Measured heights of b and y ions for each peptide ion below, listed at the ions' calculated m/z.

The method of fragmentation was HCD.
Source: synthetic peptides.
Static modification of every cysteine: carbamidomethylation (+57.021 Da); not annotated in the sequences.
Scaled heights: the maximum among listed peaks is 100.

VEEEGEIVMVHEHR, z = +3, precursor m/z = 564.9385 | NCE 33
175.119 (53) [y1]; 229.118 (65) [b2]; 289.643 (8) [y4^2]; 312.178 (38) [y2];
339.178 (7) [y5^2]; 358.161 (7) [b3]; 404.698 (22) [y6^2]; 441.220 (27) [y3];
454.232 (31) [y7^2]; 510.774 (21) [y8^2]; 575.295 (9) [y9^2]; 578.279 (77) [y4];
603.806 (22) [y10^2]; 668.327 (13) [y11^2]; 677.348 (50) [y5]; 732.849 (25) [y12^2];
797.370 (24) [y13^2]; 808.388 (100) [y6]; 907.457 (100) [y7]; 1020.541 (30) [y8];
1149.583 (8) [y9]; 1206.605 (19) [y10]; 1335.647 (5) [y11]

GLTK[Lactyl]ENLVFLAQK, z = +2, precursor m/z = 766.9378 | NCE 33
147.113 (29) [y1]; 171.113 (33) [b2]; 272.160 (14) [b3]; 275.171 (34) [y2];
346.208 (71) [y3]; 459.293 (48) [y4]; 472.277 (6) [b4]; 601.319 (6) [b5];
606.361 (92) [y5]; 631.361 (6) [y10^2]; 681.885 (2) [y11^2]; 705.429 (52) [y6];
715.362 (2) [b6]; 818.513 (25) [y7]; 828.446 (6) [b7]; 927.515 (3) [b8];
932.556 (62) [y8]; 1061.599 (100) [y9]; 1074.583 (3) [b9]; 1258.704 (2) [b11];
1261.715 (26) [y10]; 1362.763 (13) [y11]

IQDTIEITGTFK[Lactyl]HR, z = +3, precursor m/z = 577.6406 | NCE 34
175.119 (26) [y1]; 242.150 (18) [b2]; 312.178 (13) [y2]; 330.185 (3) [y4^2];
357.177 (5) [b3]; 380.709 (4) [y5^2]; 409.219 (7) [y6^2]; 458.225 (6) [b4];
459.743 (12) [y7^2]; 512.294 (14) [y3]; 516.285 (6) [y8^2]; 571.309 (2) [b5];
580.807 (7) [y9^2]; 637.349 (4) [y10^2]; 659.362 (17) [y4]; 687.872 (2) [y11^2];
700.351 (6) [b6]; 745.386 (5) [y12^2]; 760.410 (14) [y5]; 809.415 (1) [y13^2];
813.435 (1) [b7]; 817.432 (66) [y6]; 918.479 (100) [y7]; 1031.563 (38) [y8];
1160.606 (38) [y9]; 1273.690 (4) [y10]; 1374.738 (2) [y11]

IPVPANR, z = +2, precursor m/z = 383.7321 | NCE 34
175.119 (8) [y1]; 211.144 (12) [b2]; 229.130 (15) [y4^2]; 289.162 (1) [y2];
310.213 (1) [b3]; 327.190 (1) [y6^2]; 360.199 (4) [y3]; 457.252 (100) [y4];
556.320 (14) [y5]; 653.373 (21) [y6]

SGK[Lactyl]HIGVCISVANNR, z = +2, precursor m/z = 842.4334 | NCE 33
175.119 (30) [y1]; 289.162 (5) [y2]; 345.177 (36) [b3]; 403.205 (17) [y3];
474.242 (19) [y4]; 482.236 (100) [b4]; 573.310 (10) [y5]; 595.320 (33) [b5];
601.819 (10) [y11^2]; 652.341 (12) [b6]; 660.342 (26) [y6]; 751.410 (11) [b7];
773.426 (12) [y7]; 798.917 (7) [y14^2]; 1089.547 (20) [y10]

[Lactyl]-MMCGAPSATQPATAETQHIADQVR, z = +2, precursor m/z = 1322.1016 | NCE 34
175.119 (13) [y1]; 402.246 (50) [y3]; 588.310 (20) [y5]; 838.453 (30) [y7];
1011.006 (18) [y19^2]; 1067.559 (31) [y9]; 1267.639 (27) [y11]; 1536.776 (100) [y14];
1765.883 (30) [y16]

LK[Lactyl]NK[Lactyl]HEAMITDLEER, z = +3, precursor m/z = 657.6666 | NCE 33
175.119 (32) [y1]; 304.162 (25) [y2]; 314.207 (21) [b2]; 383.216 (14) [b5^2];
428.250 (4) [b3]; 433.204 (11) [y3]; 447.738 (38) [b6^2]; 483.256 (55) [b7^2];
546.288 (45) [y4]; 548.776 (7) [b8^2]; 628.366 (4) [b4]; 661.315 (44) [y5];
672.317 (11) [y11^2]; 762.363 (100) [y6]; 765.425 (3) [b5]; 772.375 (4) [y12^2];
829.396 (12) [y13^2]; 875.447 (49) [y7]; 894.468 (9) [b6]; 929.454 (16) [y14^2];
965.505 (27) [b7]; 1006.487 (24) [y8]; 1077.525 (26) [y9]; 1096.546 (28) [b8];
1206.567 (20) [y10]; 1343.626 (10) [y11]; 1543.742 (2) [y12]

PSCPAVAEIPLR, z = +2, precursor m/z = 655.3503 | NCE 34
175.119 (16) [y1]; 185.092 (9) [b2]; 288.203 (3) [y2]; 345.123 (13) [b3];
385.256 (12) [y3]; 483.293 (6) [y9^2]; 498.340 (17) [y4]; 513.213 (5) [b5];
563.308 (4) [y10^2]; 612.281 (2) [b6]; 627.382 (8) [y5]; 698.420 (35) [y6];
797.488 (17) [y7]; 868.525 (15) [y8]; 965.578 (100) [y9]; 1125.609 (13) [y10];
1212.641 (15) [y11]

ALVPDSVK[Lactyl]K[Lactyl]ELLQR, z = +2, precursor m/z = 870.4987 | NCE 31
175.119 (46) [y1]; 185.128 (100) [b2]; 284.197 (10) [b3]; 303.178 (22) [y2];
381.250 (1) [b4]; 416.262 (10) [y3]; 496.277 (1) [b5]; 529.346 (14) [y4];
579.348 (1) [y8^2]; 606.330 (5) [b10^2]; 658.388 (30) [y5]; 728.904 (91) [y11^2];
778.438 (3) [y12^2]; 858.504 (42) [y6]; 1058.620 (30) [y7]; 1157.689 (5) [y8];
1244.721 (10) [y9]; 1359.748 (18) [y10]; 1456.801 (71) [y11]; 1555.869 (1) [y12]

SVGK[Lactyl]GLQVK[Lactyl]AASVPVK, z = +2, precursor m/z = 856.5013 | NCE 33
147.113 (38) [y1]; 187.108 (19) [b2]; 244.129 (7) [b3]; 246.181 (5) [y2];
343.234 (100) [y3]; 442.302 (11) [y4]; 444.245 (4) [b4]; 600.372 (14) [y6];
614.351 (5) [b6]; 671.409 (28) [y7]; 734.940 (4) [y13^2]; 871.525 (50) [y8];
970.593 (26) [y9]; 1098.652 (29) [y10]; 1211.736 (11) [y11]; 1268.757 (42) [y12];
1525.895 (5) [y14]